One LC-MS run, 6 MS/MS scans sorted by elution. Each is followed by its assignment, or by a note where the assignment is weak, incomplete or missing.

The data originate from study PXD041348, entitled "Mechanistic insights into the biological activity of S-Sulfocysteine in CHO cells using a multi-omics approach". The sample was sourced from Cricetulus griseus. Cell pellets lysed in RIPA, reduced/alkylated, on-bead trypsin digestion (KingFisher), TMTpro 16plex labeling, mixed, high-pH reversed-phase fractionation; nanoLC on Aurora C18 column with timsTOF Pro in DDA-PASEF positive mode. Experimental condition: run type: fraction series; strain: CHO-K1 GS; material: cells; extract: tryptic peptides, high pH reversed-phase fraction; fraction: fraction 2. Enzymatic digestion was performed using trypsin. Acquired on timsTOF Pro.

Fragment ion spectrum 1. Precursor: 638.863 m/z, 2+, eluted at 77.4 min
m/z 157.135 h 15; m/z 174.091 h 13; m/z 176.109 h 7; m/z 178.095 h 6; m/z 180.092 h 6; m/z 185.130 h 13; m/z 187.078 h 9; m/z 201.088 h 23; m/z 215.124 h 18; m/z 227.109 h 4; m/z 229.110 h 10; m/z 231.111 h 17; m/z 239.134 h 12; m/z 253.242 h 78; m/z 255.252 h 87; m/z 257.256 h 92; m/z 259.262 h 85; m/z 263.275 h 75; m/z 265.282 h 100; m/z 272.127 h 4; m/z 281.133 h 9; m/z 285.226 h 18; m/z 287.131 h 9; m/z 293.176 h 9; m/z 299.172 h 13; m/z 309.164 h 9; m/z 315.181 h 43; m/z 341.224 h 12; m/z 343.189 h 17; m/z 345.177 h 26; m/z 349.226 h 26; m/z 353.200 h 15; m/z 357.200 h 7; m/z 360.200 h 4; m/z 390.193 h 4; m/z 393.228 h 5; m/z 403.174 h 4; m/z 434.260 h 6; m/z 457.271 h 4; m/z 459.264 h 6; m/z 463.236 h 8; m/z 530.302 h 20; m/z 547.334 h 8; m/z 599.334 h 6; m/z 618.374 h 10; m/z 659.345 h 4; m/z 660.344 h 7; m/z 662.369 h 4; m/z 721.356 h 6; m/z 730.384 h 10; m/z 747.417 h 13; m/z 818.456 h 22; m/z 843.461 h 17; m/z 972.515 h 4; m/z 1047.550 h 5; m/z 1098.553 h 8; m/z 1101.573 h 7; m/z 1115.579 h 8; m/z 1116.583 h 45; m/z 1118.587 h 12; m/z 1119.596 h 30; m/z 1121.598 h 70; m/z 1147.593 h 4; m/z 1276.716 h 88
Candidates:
* [TMTpro]-ELAEAVAGGR 0.90
Calculated monoisotopic mass: 1275.7108 Da
Matched intensity: 16%
Organism: Cricetulus griseus
Observed mass: 1275.711 Da
Interpreted peaks: 360.200 (y4); 434.260 (b1); 459.264 (y5); 530.302 (y6); 547.334 (b2); 618.374 (b3); 659.345 (y7); 730.384 (y8); 747.417 (b4); 818.456 (b5); 843.461 (y9); 1276.716 (precursor)

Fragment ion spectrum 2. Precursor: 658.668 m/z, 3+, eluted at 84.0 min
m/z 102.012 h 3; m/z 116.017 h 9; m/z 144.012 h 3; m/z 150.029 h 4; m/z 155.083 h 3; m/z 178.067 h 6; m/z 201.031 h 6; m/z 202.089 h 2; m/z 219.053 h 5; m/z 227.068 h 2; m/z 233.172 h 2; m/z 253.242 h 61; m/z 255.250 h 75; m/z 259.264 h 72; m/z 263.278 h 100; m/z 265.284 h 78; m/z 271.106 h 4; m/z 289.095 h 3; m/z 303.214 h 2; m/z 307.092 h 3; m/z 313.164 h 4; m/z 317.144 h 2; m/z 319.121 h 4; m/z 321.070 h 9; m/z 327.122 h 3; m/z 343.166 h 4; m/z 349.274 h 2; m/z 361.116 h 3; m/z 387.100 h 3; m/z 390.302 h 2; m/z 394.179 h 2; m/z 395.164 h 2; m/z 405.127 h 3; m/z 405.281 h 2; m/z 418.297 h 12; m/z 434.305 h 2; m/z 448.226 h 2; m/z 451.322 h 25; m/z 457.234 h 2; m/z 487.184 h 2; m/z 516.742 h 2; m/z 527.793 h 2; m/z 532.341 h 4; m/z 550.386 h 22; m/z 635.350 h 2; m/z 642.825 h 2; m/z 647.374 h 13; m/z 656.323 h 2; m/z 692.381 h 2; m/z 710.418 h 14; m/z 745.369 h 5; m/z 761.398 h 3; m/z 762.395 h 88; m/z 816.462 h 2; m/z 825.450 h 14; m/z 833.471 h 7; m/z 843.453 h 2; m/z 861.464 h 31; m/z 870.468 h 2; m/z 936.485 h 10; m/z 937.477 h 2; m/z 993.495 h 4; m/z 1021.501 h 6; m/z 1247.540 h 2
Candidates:
* [TMTpro]-INDDVC[Carbamidomethyl]QDC[Carbamidomethyl]VK[TMTpro] 0.99
Calculated monoisotopic mass: 1972.9843 Da
Matched intensity: 34%
Observed mass: 1972.982 Da
Interpreted peaks: 390.302 (a1); 418.297 (b1); 451.322 (y1); 532.341 (b2); 550.386 (y2); 647.374 (b3); 710.418 (y3); 745.369 (b4-NH3); 762.395 (b4); 825.450 (y4); 833.471 (a5); 843.453 (b5-H2O); 861.464 (b5); 936.485 (y5-NH3); 993.495 (a6); 1021.501 (b6); 1247.540 (b8-NH3)

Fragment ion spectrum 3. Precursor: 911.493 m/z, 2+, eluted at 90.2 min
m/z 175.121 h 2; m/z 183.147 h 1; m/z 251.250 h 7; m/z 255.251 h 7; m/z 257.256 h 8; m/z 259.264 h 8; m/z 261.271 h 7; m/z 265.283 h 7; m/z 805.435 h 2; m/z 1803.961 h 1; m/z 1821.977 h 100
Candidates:
* [TMTpro]-DISGQPLVQGYGGAR 0.60
* another sequence or form 0.40
Observed mass: 1820.971 Da
Interpreted peaks: 175.121 (y1); 805.435 (b5); 1821.977 (precursor)

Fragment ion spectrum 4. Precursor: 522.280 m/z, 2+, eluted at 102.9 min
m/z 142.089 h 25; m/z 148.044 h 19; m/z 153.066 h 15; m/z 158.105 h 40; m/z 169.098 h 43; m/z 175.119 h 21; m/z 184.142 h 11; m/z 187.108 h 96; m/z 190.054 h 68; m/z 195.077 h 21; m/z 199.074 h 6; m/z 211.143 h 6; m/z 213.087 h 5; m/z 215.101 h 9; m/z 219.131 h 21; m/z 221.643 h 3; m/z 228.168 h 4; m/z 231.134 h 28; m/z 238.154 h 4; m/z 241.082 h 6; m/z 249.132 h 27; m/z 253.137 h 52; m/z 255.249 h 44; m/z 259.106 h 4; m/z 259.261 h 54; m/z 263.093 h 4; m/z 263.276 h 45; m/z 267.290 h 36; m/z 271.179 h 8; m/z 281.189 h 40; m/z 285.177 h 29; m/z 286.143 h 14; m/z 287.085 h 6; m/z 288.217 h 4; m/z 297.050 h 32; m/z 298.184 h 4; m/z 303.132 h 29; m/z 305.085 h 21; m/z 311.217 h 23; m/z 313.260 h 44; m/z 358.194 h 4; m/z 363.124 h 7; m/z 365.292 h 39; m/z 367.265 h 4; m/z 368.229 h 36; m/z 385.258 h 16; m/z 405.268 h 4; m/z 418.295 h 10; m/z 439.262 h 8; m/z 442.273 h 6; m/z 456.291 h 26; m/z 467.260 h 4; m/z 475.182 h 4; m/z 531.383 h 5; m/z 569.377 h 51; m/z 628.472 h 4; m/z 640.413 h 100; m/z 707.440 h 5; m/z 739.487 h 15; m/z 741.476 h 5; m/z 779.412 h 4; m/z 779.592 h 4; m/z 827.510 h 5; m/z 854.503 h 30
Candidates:
* [Acetyl]-M[Oxidation]DVALAPLR 0.99
Calculated monoisotopic mass: 1042.5481 Da
Matched intensity: 30%
Organism: Cricetulus griseus
Observed mass: 1042.545 Da
Interpreted peaks: 175.119 (y1); 190.054 (b1); 241.082 (b2-CH4SO); 271.179 (y2-NH3); 305.085 (b2); 368.229 (y3-NH3); 385.258 (y3); 439.262 (y4-NH3); 456.291 (y4); 475.182 (b4); 569.377 (y5); 640.413 (y6); 739.487 (y7); 854.503 (y8)

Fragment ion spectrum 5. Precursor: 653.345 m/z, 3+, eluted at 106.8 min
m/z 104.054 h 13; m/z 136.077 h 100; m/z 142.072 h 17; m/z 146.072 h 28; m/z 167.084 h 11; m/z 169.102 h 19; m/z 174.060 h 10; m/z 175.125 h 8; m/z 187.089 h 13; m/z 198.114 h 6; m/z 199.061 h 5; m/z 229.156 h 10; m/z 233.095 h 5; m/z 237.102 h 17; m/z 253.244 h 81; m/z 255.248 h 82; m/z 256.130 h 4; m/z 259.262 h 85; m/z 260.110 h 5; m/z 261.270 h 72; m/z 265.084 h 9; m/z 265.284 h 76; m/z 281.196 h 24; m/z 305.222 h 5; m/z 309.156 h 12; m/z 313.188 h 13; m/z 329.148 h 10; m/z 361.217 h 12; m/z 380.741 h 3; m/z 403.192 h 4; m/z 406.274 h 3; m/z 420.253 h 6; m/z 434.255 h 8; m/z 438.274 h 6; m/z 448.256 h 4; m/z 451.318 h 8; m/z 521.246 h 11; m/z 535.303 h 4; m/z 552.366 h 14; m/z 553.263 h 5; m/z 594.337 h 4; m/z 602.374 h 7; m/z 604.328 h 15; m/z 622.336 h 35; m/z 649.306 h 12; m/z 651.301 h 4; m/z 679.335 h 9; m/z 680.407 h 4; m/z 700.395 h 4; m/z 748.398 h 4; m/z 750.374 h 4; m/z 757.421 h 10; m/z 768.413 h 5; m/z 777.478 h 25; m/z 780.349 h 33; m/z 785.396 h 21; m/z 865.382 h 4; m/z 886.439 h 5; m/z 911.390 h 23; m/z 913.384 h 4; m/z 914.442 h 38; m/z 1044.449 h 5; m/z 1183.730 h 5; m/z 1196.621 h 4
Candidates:
* [Acetyl]-MESPAASPPASLPQTK[TMTpro] 0.90
Calculated monoisotopic mass: 1957.0151 Da
Matched intensity: 6%
Organism: Cricetulus griseus
Observed mass: 1957.013 Da
Interpreted peaks: 104.054 (imm M); 174.060 (b1); 451.318 (y1); 552.366 (y2); 777.478 (y4)
Likely interfering peptide: [TMTpro]-ETSYEMMMQC[Carbamidomethyl]VSR [z=3] - 361.217 (y3); 521.246 (y4); 535.303 (b2); 622.336 (b3); 649.306 (y5); 780.349 (y6); 785.396 (b4); 911.390 (y7); 914.442 (b5)

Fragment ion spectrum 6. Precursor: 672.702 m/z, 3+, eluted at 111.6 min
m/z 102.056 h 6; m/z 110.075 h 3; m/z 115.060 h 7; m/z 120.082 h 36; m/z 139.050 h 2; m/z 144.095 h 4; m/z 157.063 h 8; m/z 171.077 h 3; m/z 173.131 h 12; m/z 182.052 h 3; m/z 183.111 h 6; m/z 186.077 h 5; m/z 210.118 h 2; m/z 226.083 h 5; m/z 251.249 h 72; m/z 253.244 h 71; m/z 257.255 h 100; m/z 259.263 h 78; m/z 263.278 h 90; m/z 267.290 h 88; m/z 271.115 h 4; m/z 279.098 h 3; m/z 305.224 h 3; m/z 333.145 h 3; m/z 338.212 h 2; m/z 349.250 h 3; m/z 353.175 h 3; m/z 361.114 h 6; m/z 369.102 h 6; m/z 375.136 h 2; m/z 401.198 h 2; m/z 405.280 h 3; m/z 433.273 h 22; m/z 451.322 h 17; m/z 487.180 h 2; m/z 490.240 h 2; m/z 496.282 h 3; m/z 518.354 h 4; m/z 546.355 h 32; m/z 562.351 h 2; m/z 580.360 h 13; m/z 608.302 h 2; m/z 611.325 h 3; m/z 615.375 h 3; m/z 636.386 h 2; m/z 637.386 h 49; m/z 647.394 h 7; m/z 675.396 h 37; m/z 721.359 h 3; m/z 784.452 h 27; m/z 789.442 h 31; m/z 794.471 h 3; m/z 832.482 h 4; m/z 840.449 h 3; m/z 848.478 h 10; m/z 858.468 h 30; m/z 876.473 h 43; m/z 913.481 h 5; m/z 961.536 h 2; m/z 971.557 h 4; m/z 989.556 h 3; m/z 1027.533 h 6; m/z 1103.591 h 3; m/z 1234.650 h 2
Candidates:
* [TMTpro]-QLENSLNEFGEK[TMTpro] 0.99
Calculated monoisotopic mass: 2015.0821 Da
Matched intensity: 38%
Organism: Cricetulus griseus
Observed mass: 2015.084 Da
Interpreted peaks: 102.056 (imm E); 120.082 (imm F); 405.280 (a1); 433.273 (b1); 451.322 (y1); 518.354 (a2); 546.355 (b2); 562.351 (y2-H2O); 580.360 (y2); 637.386 (y3); 647.394 (a3); 675.396 (b3); 784.452 (y4); 789.442 (b4); 848.478 (a5); 858.468 (b5-H2O); 876.473 (b5); 913.481 (y5); 971.557 (b6-H2O); 989.556 (b6); 1027.533 (y6); 1103.591 (b7)